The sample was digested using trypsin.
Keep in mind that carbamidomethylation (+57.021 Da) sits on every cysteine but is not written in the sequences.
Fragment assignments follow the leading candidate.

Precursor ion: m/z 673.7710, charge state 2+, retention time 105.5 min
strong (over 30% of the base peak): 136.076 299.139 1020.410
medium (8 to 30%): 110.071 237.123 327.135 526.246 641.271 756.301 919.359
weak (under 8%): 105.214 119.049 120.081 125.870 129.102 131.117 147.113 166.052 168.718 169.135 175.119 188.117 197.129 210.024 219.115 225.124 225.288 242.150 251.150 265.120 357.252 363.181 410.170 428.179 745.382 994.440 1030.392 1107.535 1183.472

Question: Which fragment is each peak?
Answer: 175.119 = y(1) | 363.181 = y(3) | 526.246 = y(4) | 641.271 = y(5) | 756.301 = y(6) | 919.359 = y(7) | 1020.410 = y(8) | 1183.472 = y(9) | 327.135 = b(2) | 428.179 = b(3) | 410.170 = b(3)-H2O | 299.139 = a(2) | 237.123 = internal YT-CO | 265.120 = internal YT | 136.076 = Imm-Y

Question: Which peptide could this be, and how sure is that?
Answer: YYTYDDYGMR - 99%